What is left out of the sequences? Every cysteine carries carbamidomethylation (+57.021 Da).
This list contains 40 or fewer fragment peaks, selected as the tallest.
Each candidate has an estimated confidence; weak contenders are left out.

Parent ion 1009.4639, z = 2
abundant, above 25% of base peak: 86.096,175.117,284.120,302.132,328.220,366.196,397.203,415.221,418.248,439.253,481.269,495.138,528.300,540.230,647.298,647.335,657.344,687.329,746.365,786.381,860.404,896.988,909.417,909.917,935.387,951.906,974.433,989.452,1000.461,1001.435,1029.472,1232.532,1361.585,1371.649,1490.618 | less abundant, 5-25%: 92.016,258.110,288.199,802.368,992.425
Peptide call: AETLLEENEENVDDELR
Confidence: firm, 99%
Elemental formula: C82H132N22O37
Theoretical neutral mass: 2016.9124 Da
Mass error: +0.4 ppm
Matched intensity: 75%
Bonds covered: 12 of 16
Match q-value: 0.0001
Protein match: Chaperone protein DnaK (dnaK, Q9HHB9)
Residues: 520-536
Species: Haloferax mediterranei
Precursor neutral mass: 2016.913 Da
Ion assignments:
mz,ion
86.096,immonium L/I
175.117,y1
284.120,b3-H2O
288.199,y2
302.132,b3
328.220,int(TLL)
397.203,b4-H2O
415.221,b4
528.300,b5
647.298,y5
657.344,b6
746.365,y6
786.381,b7
802.368,y13(2+)
860.404,y7
909.417,y15(2+)
909.917,y15(2+)+i
989.452,y8
1000.461,precursor-H2O(2+)
1029.472,b9
1232.532,y10
1361.585,y11
1371.649,b12
1490.618,y12

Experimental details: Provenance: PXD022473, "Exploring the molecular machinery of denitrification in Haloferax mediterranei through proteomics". The analysed material came from Haloferax mediterranei ATCC 33500. Proteolytic enzyme: trypsin. Fragmentation | CID.